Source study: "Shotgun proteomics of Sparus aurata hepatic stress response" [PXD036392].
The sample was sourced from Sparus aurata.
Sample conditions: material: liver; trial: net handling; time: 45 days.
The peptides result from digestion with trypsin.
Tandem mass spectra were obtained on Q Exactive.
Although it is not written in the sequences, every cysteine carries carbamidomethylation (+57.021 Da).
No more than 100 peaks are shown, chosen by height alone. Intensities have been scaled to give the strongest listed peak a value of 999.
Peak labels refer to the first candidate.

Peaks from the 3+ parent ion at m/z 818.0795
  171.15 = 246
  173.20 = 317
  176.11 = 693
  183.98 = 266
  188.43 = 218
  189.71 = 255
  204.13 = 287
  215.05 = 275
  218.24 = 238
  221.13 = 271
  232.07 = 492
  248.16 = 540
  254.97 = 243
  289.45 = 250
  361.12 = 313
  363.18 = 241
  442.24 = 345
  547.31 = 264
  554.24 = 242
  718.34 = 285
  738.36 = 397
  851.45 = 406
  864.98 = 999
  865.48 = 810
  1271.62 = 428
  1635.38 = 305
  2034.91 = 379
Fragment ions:
* 248.16 = y2
* 363.18 = y3
* 547.31 = y5
* 864.98 = y16++
* 232.07 = b2
* 361.12 = b3
* 865.48 = y16++ M+1
Rank 1: ACESFEPGSIQYRPIGIALDTK (fairly confident, 90%)
Share of listed intensity explained: 37% | Cleavages seen: 6 of 21 | Protein: Pyruvate kinase (PKM, A0A671VPU6) | Residues: 161-182 | Measured neutral mass: 2451.217 Da | Stretches of unproven order: A1-C2, S4-E6, P7-I17, A18-L19, T21-K22